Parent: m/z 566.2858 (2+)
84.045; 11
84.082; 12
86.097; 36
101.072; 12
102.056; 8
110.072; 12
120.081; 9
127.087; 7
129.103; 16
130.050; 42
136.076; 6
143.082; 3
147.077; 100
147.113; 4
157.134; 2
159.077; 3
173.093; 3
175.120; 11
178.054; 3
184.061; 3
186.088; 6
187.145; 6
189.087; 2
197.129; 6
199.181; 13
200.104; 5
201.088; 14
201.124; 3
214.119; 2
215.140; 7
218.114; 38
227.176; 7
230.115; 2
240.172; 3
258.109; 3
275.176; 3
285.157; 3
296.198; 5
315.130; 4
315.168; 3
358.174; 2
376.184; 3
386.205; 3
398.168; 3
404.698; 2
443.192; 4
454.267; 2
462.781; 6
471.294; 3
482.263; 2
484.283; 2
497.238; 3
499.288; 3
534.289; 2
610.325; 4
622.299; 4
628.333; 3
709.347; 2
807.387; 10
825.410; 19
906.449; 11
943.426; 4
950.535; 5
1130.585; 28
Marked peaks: 147.077 (y1 +Q); 218.114 (y2 +A); 376.184 (y4 +SA); 215.140 (b2 +LT); 499.288 (b5 +VNA); 628.333 (b6 +E); 130.050 (y1-NH3); 200.104 (y2-H2O); 201.088 (y2-NH3); 358.174 (y4-H2O); 197.129 (b2-H2O); 296.198 (b3-H2O); 482.263 (b5-NH3); 610.325 (b6-H2O); 825.410 (b8-H2O); 187.145 (a2); 471.294 (a5); 143.082 (int. AA); 159.077 (int. SA); 186.088 (int. NA); 201.124 (int. TV); 214.119 (int. VN); 230.115 (int. SAA); 258.109 (int. EQ); 285.157 (int. VNA); 315.130 (int. NAE); 315.168 (int. TVN); 386.205 (int. TVNA); 443.192 (int. NAEQ); 84.045 (immonium E-H2O); 86.097 (immonium L/I); 101.072 (immonium Q); 102.056 (immonium E)
Call: LTVNAEQSAAQ
Conf.: near certain
Mass error: +0.2 ppm
Share of listed intensity explained: 65%
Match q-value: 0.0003
Neutral mass: 1130.557 Da

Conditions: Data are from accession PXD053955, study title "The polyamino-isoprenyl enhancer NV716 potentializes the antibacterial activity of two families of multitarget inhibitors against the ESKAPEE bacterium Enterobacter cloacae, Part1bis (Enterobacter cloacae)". The sample was sourced from Enterobacter cloacae. Conditions of this sample: strain: ATCC 23355; material: cell lysate; extract: streptavidin enrichment of click-labelled proteins. Cleaved with trypsin. Measurements were performed with Q Exactive Plus as the instrument. Fragment peaks have been charge-reduced to 1+ wherever their charge could be determined.